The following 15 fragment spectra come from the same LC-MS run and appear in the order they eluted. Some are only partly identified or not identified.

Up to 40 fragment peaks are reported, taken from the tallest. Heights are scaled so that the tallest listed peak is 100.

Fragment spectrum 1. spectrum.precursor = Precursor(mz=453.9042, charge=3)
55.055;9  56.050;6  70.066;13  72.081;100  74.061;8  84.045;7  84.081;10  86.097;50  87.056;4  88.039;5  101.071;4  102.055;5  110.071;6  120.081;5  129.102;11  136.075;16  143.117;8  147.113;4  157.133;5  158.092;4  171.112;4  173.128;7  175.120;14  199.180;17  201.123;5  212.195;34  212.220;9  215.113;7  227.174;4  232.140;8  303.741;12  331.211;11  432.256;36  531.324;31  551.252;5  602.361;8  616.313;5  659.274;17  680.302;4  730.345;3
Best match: TDRDGNVAVTVGR - 0.99
Modifications: none | Bonds covered: 7 of 12
Annotation:
55.055;9(unassigned)  56.050;6(unassigned)  70.066;13(unassigned)  72.081;100(immonium V)  74.061;8(a1+)  84.045;7(unassigned)  84.081;10(unassigned)  86.097;50(unassigned)  87.056;4(immonium N)  88.039;5(immonium D)  101.071;4(unassigned)  102.055;5(unassigned)  110.071;6(unassigned)  120.081;5(unassigned)  129.102;11(unassigned)  136.075;16(unassigned)  143.117;8(internal VA-CO)  147.113;4(unassigned)  157.133;5(unassigned)  158.092;4(y1-NH3+)  171.112;4(internal VA)  173.128;7(internal VT-CO)  175.120;14(y1+)  199.180;17(unassigned)  201.123;5(internal VT)  212.195;34(unassigned)  212.220;9(unassigned)  215.113;7(y2-NH3+)  227.174;4(unassigned)  232.140;8(y2+)  303.741;12(unassigned)  331.211;11(y3+)  432.256;36(y4+)  531.324;31(y5+)  551.252;5(unassigned)  602.361;8(y6+)  616.313;5(unassigned)  659.274;17(b6+)  680.302;4(unassigned)  730.345;3(unassigned)

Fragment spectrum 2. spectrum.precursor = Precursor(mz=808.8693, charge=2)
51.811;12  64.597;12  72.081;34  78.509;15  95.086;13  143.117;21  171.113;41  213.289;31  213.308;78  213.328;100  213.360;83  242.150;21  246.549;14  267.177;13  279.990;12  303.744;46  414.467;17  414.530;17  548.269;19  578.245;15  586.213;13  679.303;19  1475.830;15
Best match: VAAEGM[+15.9949]TYVMTEGNK - 0.85
Modifications: oxidation on M6 | Bonds covered: 4 of 14
Annotation:
51.811;12(unassigned)  64.597;12(unassigned)  72.081;34(immonium V)  78.509;15(unassigned)  95.086;13(unassigned)  143.117;21(a2+)  171.113;41(b2+)  213.289;31(unassigned)  213.308;78(unassigned)  213.328;100(unassigned)  213.360;83(unassigned)  242.150;21(b3+)  246.549;14(unassigned)  267.177;13(unassigned)  279.990;12(unassigned)  303.744;46(unassigned)  414.467;17(unassigned)  414.530;17(unassigned)  548.269;19(y5+)  578.245;15(unassigned)  586.213;13(unassigned)  679.303;19(y6+)  1475.830;15(unassigned)

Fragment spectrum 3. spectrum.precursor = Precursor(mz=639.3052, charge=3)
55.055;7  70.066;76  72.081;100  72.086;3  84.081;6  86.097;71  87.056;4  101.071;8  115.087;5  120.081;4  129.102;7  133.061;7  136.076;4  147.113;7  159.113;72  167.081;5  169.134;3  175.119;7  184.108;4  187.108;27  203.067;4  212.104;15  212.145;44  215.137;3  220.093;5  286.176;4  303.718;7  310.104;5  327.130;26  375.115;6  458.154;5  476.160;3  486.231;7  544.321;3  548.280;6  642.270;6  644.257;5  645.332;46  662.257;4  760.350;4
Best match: SVSDGDTIAVPNDPSNTAR - 0.90
Modifications: none | Bonds covered: 6 of 18
Annotation:
55.055;7(unassigned)  70.066;76(immonium P)  72.081;100(immonium V)  72.086;3(unassigned)  84.081;6(unassigned)  86.097;71(immonium L/I)  87.056;4(immonium N)  101.071;8(unassigned)  115.087;5(unassigned)  120.081;4(unassigned)  129.102;7(unassigned)  133.061;7(unassigned)  136.076;4(unassigned)  147.113;7(unassigned)  159.113;72(a2+)  167.081;5(unassigned)  169.134;3(unassigned)  175.119;7(y1+)  184.108;4(internal PN-CO)  187.108;27(b2+)  203.067;4(internal SD)  212.104;15(internal PN)  212.145;44(unassigned)  215.137;3(internal TI)  220.093;5(unassigned)  286.176;4(internal TIA)  303.718;7(unassigned)  310.104;5(unassigned)  327.130;26(internal PND)  375.115;6(internal SDGD)  458.154;5(unassigned)  476.160;3(unassigned)  486.231;7(y9++)  544.321;3(unassigned)  548.280;6(y5+)  642.270;6(unassigned)  644.257;5(b7-H2O+)  645.332;46(y6+)  662.257;4(b7+)  760.350;4(unassigned)

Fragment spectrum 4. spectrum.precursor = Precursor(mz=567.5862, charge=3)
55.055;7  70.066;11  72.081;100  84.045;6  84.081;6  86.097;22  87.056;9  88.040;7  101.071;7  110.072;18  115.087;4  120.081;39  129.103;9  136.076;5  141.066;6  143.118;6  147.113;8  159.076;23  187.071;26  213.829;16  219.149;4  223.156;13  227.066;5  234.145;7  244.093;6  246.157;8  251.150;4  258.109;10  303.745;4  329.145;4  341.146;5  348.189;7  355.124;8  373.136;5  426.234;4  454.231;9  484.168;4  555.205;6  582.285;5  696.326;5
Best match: EDQEAFVADNSFNSK - 0.90
Modifications: none | Bonds covered: 6 of 14
Annotation:
55.055;7(unassigned)  70.066;11(unassigned)  72.081;100(immonium V)  84.045;6(immonium E-H2O)  84.081;6(immonium K-NH3)  86.097;22(unassigned)  87.056;9(immonium N)  88.040;7(immonium D)  101.071;7(immonium Q)  110.072;18(unassigned)  115.087;4(unassigned)  120.081;39(immonium F)  129.103;9(y1-H2O+)  136.076;5(unassigned)  141.066;6(unassigned)  143.118;6(unassigned)  147.113;8(y1+)  159.076;23(internal AD-CO)  187.071;26(internal AD)  213.829;16(unassigned)  219.149;4(unassigned)  223.156;13(unassigned)  227.066;5(b2-H2O+)  234.145;7(y2+)  244.093;6(internal DQ)  246.157;8(unassigned)  251.150;4(unassigned)  258.109;10(internal QE)  303.745;4(unassigned)  329.145;4(internal QEA)  341.146;5(unassigned)  348.189;7(y3+)  355.124;8(b3-H2O+)  373.136;5(b3+)  426.234;4(unassigned)  454.231;9(unassigned)  484.168;4(b4-H2O+)  555.205;6(b5-H2O+)  582.285;5(y5+)  696.326;5(y6+)

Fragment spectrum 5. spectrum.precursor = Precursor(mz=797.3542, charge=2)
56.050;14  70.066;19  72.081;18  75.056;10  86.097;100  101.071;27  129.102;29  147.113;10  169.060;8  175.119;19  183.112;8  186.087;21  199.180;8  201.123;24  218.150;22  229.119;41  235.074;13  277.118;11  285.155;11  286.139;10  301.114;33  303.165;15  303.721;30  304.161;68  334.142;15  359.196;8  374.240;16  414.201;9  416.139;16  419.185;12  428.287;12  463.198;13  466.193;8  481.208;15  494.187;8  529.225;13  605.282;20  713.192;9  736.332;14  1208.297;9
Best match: LDGQDLSEMSVDER - 0.99
Modifications: none | Bonds covered: 9 of 13
Annotation:
56.050;14(unassigned)  70.066;19(unassigned)  72.081;18(immonium V)  75.056;10(unassigned)  86.097;100(immonium L/I)  101.071;27(immonium Q)  129.102;29(unassigned)  147.113;10(unassigned)  169.060;8(unassigned)  175.119;19(y1+)  183.112;8(unassigned)  186.087;21(internal GQ)  199.180;8(unassigned)  201.123;24(a2+)  218.150;22(unassigned)  229.119;41(b2+)  235.074;13(unassigned)  277.118;11(unassigned)  285.155;11(unassigned)  286.139;10(b3+)  301.114;33(internal DGQ)  303.165;15(unassigned)  303.721;30(unassigned)  304.161;68(y2+)  334.142;15(unassigned)  359.196;8(unassigned)  374.240;16(unassigned)  414.201;9(b4+)  416.139;16(internal DGQD)  419.185;12(y3+)  428.287;12(unassigned)  463.198;13(unassigned)  466.193;8(unassigned)  481.208;15(unassigned)  494.187;8(unassigned)  529.225;13(b5+)  605.282;20(y5+)  713.192;9(unassigned)  736.332;14(y6+)  1208.297;9(unassigned)

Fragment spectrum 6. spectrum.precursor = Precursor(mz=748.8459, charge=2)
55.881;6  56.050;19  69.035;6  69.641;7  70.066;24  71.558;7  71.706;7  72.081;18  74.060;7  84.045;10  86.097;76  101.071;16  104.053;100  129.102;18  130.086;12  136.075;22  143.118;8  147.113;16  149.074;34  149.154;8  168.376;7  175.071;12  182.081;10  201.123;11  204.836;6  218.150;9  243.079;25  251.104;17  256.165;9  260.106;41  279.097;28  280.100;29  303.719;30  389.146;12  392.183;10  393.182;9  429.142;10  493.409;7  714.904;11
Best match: MQEGINSLM[+15.9949]QMAK - 0.70 or MQEGINSLMQM[+15.9949]AK - 0.20
Same sequence; the site is what is uncertain.
Annotation (first sequence):
55.881;6(unassigned)  56.050;19(unassigned)  69.035;6(unassigned)  69.641;7(unassigned)  70.066;24(unassigned)  71.558;7(unassigned)  71.706;7(unassigned)  72.081;18(unassigned)  74.060;7(unassigned)  84.045;10(immonium E-H2O)  86.097;76(immonium L/I)  101.071;16(immonium Q)  104.053;100(immonium M)  129.102;18(y1-H2O+)  130.086;12(y1-NH3+)  136.075;22(unassigned)  143.118;8(unassigned)  147.113;16(y1+)  149.074;34(unassigned)  149.154;8(unassigned)  168.376;7(unassigned)  175.071;12(unassigned)  182.081;10(unassigned)  201.123;11(y2-NH3+)  204.836;6(unassigned)  218.150;9(y2+)  243.079;25(b2-NH3+)  251.104;17(unassigned)  256.165;9(unassigned)  260.106;41(b2+)  279.097;28(unassigned)  280.100;29(unassigned)  303.719;30(unassigned)  389.146;12(b3+)  392.183;10(unassigned)  393.182;9(unassigned)  429.142;10(b4-NH3+)  493.409;7(unassigned)  714.904;11(unassigned)

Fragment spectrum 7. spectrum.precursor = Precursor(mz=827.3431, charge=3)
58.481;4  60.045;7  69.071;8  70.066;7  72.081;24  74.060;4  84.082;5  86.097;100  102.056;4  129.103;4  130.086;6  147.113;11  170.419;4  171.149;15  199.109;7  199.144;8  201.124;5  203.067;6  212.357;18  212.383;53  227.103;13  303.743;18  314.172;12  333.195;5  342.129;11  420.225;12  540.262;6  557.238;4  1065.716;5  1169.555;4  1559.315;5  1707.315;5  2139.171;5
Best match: VVDPEPEDDDSDDISDSTESWK - 0.90
Modifications: none | Bonds covered: 6 of 21
Annotation:
58.481;4(unassigned)  60.045;7(immonium S)  69.071;8(unassigned)  70.066;7(immonium P)  72.081;24(immonium V)  74.060;4(y1++)  84.082;5(immonium K-NH3)  86.097;100(immonium L/I)  102.056;4(immonium E)  129.103;4(y1-H2O+)  130.086;6(y1-NH3+)  147.113;11(y1+)  170.419;4(unassigned)  171.149;15(a2+)  199.109;7(internal PE-CO)  199.144;8(b2+)  201.124;5(internal IS)  203.067;6(internal DS)  212.357;18(unassigned)  212.383;53(unassigned)  227.103;13(internal PE)  303.743;18(unassigned)  314.172;12(b3+)  333.195;5(y2+)  342.129;11(internal DPE)  420.225;12(y3+)  540.262;6(b5+)  557.238;4(unassigned)  1065.716;5(unassigned)  1169.555;4(unassigned)  1559.315;5(unassigned)  1707.315;5(unassigned)  2139.171;5(unassigned)

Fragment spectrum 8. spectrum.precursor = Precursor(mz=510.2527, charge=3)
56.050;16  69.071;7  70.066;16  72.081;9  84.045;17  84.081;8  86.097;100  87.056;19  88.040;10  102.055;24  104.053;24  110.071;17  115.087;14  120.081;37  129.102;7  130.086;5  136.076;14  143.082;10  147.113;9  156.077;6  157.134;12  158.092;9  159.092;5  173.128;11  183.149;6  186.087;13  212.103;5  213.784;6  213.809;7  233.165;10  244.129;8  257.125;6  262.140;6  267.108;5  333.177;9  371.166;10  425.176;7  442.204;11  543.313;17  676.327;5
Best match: NANAAIEGMNPLADK - 0.99
Modifications: none | Bonds covered: 7 of 14
Annotation:
56.050;16(unassigned)  69.071;7(unassigned)  70.066;16(immonium P)  72.081;9(unassigned)  84.045;17(immonium E-H2O)  84.081;8(immonium K-NH3)  86.097;100(immonium L/I)  87.056;19(a1+)  88.040;10(immonium D)  102.055;24(immonium E)  104.053;24(immonium M)  110.071;17(unassigned)  115.087;14(internal AA-CO)  120.081;37(unassigned)  129.102;7(y1-H2O+)  130.086;5(y1-NH3+)  136.076;14(unassigned)  143.082;10(internal AA)  147.113;9(y1+)  156.077;6(unassigned)  157.134;12(unassigned)  158.092;9(a2+)  159.092;5(unassigned)  173.128;11(unassigned)  183.149;6(unassigned)  186.087;13(b2+)  212.103;5(internal NP)  213.784;6(unassigned)  213.809;7(unassigned)  233.165;10(unassigned)  244.129;8(y2-H2O+)  257.125;6(internal ANA)  262.140;6(y2+)  267.108;5(unassigned)  333.177;9(y3+)  371.166;10(b4+)  425.176;7(b5-NH3+)  442.204;11(b5+)  543.313;17(y5+)  676.327;5(unassigned)

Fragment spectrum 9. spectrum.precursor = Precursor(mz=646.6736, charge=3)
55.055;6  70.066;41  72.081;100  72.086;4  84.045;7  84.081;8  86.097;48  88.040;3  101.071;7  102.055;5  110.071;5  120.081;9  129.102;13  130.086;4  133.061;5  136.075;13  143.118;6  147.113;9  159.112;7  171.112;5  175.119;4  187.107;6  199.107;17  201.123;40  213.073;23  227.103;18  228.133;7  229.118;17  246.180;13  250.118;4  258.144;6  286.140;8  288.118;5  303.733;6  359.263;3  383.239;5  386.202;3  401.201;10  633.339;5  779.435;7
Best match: DLGYQSGLVPEPAEVHVK - 0.90
Modifications: none | Bonds covered: 6 of 17
Annotation:
55.055;6(unassigned)  70.066;41(immonium P)  72.081;100(immonium V)  72.086;4(unassigned)  84.045;7(immonium E-H2O)  84.081;8(immonium K-NH3)  86.097;48(immonium L/I)  88.040;3(a1+)  101.071;7(immonium Q)  102.055;5(immonium E)  110.071;5(immonium H)  120.081;9(unassigned)  129.102;13(y1-H2O+)  130.086;4(y1-NH3+)  133.061;5(unassigned)  136.075;13(immonium Y)  143.118;6(internal LG-CO)  147.113;9(y1+)  159.112;7(unassigned)  171.112;5(internal LG)  175.119;4(unassigned)  187.107;6(unassigned)  199.107;17(internal PE-CO)  201.123;40(a2+)  213.073;23(unassigned)  227.103;18(internal PE)  228.133;7(unassigned)  229.118;17(b2+)  246.180;13(y2+)  250.118;4(unassigned)  258.144;6(a3+)  286.140;8(b3+)  288.118;5(unassigned)  303.733;6(unassigned)  359.263;3(unassigned)  383.239;5(y3+)  386.202;3(internal QSGL)  401.201;10(unassigned)  633.339;5(unassigned)  779.435;7(y7+)

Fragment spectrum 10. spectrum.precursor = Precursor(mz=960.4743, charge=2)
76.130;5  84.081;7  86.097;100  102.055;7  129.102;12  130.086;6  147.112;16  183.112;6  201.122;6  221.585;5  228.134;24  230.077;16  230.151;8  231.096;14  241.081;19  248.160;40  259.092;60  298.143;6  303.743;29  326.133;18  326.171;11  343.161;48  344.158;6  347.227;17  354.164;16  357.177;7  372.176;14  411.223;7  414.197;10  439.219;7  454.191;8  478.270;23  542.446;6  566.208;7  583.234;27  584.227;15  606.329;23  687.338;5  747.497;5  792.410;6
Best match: EELNDLANTSNLGAMVTK - 0.90
Modifications: none | Bonds covered: 7 of 17
Annotation:
76.130;5(unassigned)  84.081;7(immonium K-NH3)  86.097;100(immonium L/I)  102.055;7(a1+)  129.102;12(y1-H2O+)  130.086;6(y1-NH3+)  147.112;16(y1+)  183.112;6(internal VT-H2O)  201.122;6(internal VT)  221.585;5(unassigned)  228.134;24(internal LN)  230.077;16(internal ND)  230.151;8(y2-H2O+)  231.096;14(a2+)  241.081;19(b2-H2O+)  248.160;40(y2+)  259.092;60(b2+)  298.143;6(unassigned)  303.743;29(unassigned)  326.133;18(unassigned)  326.171;11(unassigned)  343.161;48(internal LND)  344.158;6(unassigned)  347.227;17(y3+)  354.164;16(b3-H2O+)  357.177;7(internal ELN)  372.176;14(b3+)  411.223;7(unassigned)  414.197;10(internal NDLA)  439.219;7(unassigned)  454.191;8(unassigned)  478.270;23(y4+)  542.446;6(unassigned)  566.208;7(unassigned)  583.234;27(b5-H2O+)  584.227;15(b5-NH3+)  606.329;23(y6+)  687.338;5(unassigned)  747.497;5(unassigned)  792.410;6(unassigned)

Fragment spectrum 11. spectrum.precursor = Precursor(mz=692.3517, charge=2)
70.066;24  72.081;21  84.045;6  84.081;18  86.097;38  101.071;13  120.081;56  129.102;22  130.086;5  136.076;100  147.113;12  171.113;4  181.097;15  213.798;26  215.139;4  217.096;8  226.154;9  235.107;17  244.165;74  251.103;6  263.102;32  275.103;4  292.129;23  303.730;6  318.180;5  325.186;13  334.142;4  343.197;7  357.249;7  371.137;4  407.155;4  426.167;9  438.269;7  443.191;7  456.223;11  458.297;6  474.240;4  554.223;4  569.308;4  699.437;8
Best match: FDYQMGAITIPK - 0.99
Modifications: none | Bonds covered: 8 of 11
Annotation:
70.066;24(immonium P)  72.081;21(unassigned)  84.045;6(immonium Q-NH3)  84.081;18(immonium K-NH3)  86.097;38(immonium L/I)  101.071;13(immonium Q)  120.081;56(immonium F)  129.102;22(y1-H2O+)  130.086;5(y1-NH3+)  136.076;100(immonium Y)  147.113;12(y1+)  171.113;4(unassigned)  181.097;15(unassigned)  213.798;26(unassigned)  215.139;4(internal IT)  217.096;8(unassigned)  226.154;9(y2-H2O+)  235.107;17(a2+)  244.165;74(y2+)  251.103;6(unassigned)  263.102;32(b2+)  275.103;4(unassigned)  292.129;23(internal YQ)  303.730;6(unassigned)  318.180;5(unassigned)  325.186;13(unassigned)  334.142;4(unassigned)  343.197;7(internal GAIT)  357.249;7(y3+)  371.137;4(unassigned)  407.155;4(internal DYQ)  426.167;9(b3+)  438.269;7(unassigned)  443.191;7(unassigned)  456.223;11(unassigned)  458.297;6(y4+)  474.240;4(unassigned)  554.223;4(b4+)  569.308;4(unassigned)  699.437;8(y7+)

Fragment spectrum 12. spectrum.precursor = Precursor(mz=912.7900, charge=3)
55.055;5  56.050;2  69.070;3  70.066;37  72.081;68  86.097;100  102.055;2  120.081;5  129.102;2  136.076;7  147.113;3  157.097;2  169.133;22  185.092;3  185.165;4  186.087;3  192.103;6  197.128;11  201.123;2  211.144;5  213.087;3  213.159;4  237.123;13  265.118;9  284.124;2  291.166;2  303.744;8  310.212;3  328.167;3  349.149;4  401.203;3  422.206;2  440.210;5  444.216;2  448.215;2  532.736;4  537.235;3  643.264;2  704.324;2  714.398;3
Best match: YTPDAGVYGQVIVLPVPSNTQDMGSK - 0.90
Modifications: none | Bonds covered: 7 of 25
Annotation:
55.055;5(unassigned)  56.050;2(unassigned)  69.070;3(unassigned)  70.066;37(immonium P)  72.081;68(immonium V)  86.097;100(immonium L/I)  102.055;2(unassigned)  120.081;5(unassigned)  129.102;2(y1-H2O+)  136.076;7(immonium Y)  147.113;3(y1+)  157.097;2(internal GV)  169.133;22(internal PV-CO)  185.092;3(internal PS)  185.165;4(internal VI-CO)  186.087;3(internal GQ)  192.103;6(unassigned)  197.128;11(internal PV)  201.123;2(unassigned)  211.144;5(internal LP)  213.087;3(internal PD)  213.159;4(internal VI)  237.123;13(a2+)  265.118;9(b2+)  284.124;2(internal PDA)  291.166;2(y3+)  303.744;8(unassigned)  310.212;3(internal VLP)  328.167;3(unassigned)  349.149;4(internal YGQ)  401.203;3(unassigned)  422.206;2(y4+)  440.210;5(internal PDAGV)  444.216;2(unassigned)  448.215;2(unassigned)  532.736;4(y10++)  537.235;3(y5+)  643.264;2(internal PSNTQD)  704.324;2(b7+)  714.398;3(unassigned)

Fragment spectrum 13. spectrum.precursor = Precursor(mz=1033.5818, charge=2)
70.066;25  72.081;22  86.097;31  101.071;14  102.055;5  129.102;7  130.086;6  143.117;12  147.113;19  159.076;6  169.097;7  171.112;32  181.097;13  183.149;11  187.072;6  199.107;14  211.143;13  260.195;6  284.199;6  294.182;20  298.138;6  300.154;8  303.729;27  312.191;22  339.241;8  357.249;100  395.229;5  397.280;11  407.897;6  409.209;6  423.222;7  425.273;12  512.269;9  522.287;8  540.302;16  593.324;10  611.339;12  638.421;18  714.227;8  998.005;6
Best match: VAEPTLIDIGSGAGFPAIPLK - 0.90
Modifications: none | Bonds covered: 7 of 20
Annotation:
70.066;25(immonium P)  72.081;22(immonium V)  86.097;31(immonium L/I)  101.071;14(unassigned)  102.055;5(immonium E)  129.102;7(y1-H2O+)  130.086;6(y1-NH3+)  143.117;12(a2+)  147.113;19(y1+)  159.076;6(unassigned)  169.097;7(internal PA)  171.112;32(b2+)  181.097;13(internal PT-H2O)  183.149;11(internal IP-CO)  187.072;6(unassigned)  199.107;14(internal PT)  211.143;13(internal IP)  260.195;6(y2+)  284.199;6(unassigned)  294.182;20(internal PTL-H2O)  298.138;6(internal AEP)  300.154;8(b3+)  303.729;27(unassigned)  312.191;22(internal PTL)  339.241;8(unassigned)  357.249;100(y3+)  395.229;5(unassigned)  397.280;11(unassigned)  407.897;6(unassigned)  409.209;6(unassigned)  423.222;7(unassigned)  425.273;12(internal PTLI)  512.269;9(unassigned)  522.287;8(unassigned)  540.302;16(internal PTLID)  593.324;10(b6-H2O+)  611.339;12(b6+)  638.421;18(y6+)  714.227;8(unassigned)  998.005;6(unassigned)

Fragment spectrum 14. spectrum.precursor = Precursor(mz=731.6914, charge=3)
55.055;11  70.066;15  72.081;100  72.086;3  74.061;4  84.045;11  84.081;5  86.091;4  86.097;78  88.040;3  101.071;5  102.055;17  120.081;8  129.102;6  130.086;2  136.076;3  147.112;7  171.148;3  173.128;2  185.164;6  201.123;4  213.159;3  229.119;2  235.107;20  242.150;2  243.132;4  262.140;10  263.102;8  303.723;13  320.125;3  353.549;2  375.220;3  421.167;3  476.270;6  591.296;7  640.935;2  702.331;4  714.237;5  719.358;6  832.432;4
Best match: DFGTAENADLEVVLQDTIDK - 0.99
Modifications: none | Bonds covered: 10 of 19
Annotation:
55.055;11(unassigned)  70.066;15(unassigned)  72.081;100(immonium V)  72.086;3(unassigned)  74.061;4(y1++)  84.045;11(immonium E-H2O)  84.081;5(immonium K-NH3)  86.091;4(unassigned)  86.097;78(immonium L/I)  88.040;3(a1+)  101.071;5(immonium Q)  102.055;17(immonium E)  120.081;8(immonium F)  129.102;6(y1-H2O+)  130.086;2(y1-NH3+)  136.076;3(unassigned)  147.112;7(y1+)  171.148;3(unassigned)  173.128;2(unassigned)  185.164;6(internal VL-CO)  201.123;4(internal DL-CO)  213.159;3(internal VL)  229.119;2(internal DL)  235.107;20(a2+)  242.150;2(internal LQ)  243.132;4(internal LE)  262.140;10(y2+)  263.102;8(b2+)  303.723;13(unassigned)  320.125;3(b3+)  353.549;2(unassigned)  375.220;3(y3+)  421.167;3(b4+)  476.270;6(y4+)  591.296;7(y5+)  640.935;2(unassigned)  702.331;4(y6-NH3+)  714.237;5(unassigned)  719.358;6(y6+)  832.432;4(y7+)

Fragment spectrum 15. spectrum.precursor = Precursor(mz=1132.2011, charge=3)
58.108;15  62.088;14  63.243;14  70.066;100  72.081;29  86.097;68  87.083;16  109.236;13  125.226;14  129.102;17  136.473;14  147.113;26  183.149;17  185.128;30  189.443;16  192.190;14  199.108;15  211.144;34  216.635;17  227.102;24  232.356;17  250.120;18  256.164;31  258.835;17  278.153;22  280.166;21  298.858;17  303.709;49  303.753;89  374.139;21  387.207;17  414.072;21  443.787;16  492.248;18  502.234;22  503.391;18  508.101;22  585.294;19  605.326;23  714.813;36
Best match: ALAMDPDIMLFDEPTSALDPEM[+15.9949]VGDVLDVMK - 0.50 or ALAMDPDIM[+15.9949]LFDEPTSALDPEMVGDVLDVMK - 0.40
Same sequence; the site is what is uncertain.
Annotation (first sequence):
58.108;15(unassigned)  62.088;14(unassigned)  63.243;14(unassigned)  70.066;100(immonium P)  72.081;29(immonium V)  86.097;68(immonium L/I)  87.083;16(unassigned)  109.236;13(unassigned)  125.226;14(unassigned)  129.102;17(y1-H2O+)  136.473;14(unassigned)  147.113;26(y1+)  183.149;17(unassigned)  185.128;30(b2+)  189.443;16(unassigned)  192.190;14(unassigned)  199.108;15(unassigned)  211.144;34(unassigned)  216.635;17(unassigned)  227.102;24(unassigned)  232.356;17(unassigned)  250.120;18(unassigned)  256.164;31(b3+)  258.835;17(unassigned)  278.153;22(y2+)  280.166;21(unassigned)  298.858;17(unassigned)  303.709;49(unassigned)  303.753;89(unassigned)  374.139;21(internal PEM[+15.9949])  387.207;17(b4+)  414.072;21(unassigned)  443.787;16(unassigned)  492.248;18(y4+)  502.234;22(b5+)  503.391;18(unassigned)  508.101;22(unassigned)  585.294;19(unassigned)  605.326;23(y5+)  714.813;36(unassigned)

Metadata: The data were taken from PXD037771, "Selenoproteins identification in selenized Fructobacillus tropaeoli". organism=Fructobacillus tropaeoli. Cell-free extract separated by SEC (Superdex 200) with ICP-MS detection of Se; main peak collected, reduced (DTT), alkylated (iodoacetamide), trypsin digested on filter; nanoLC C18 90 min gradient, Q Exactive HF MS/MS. Sample details: strain: CRL 2034; material: cell-free extract; medium: MRSf; time: 24 h growth; extract: size-exclusion chromatography selenium peak fraction, trypsin digest. Protease for the digest: trypsin. Fragmentation by HCD; spectra measured on Q Exactive HF.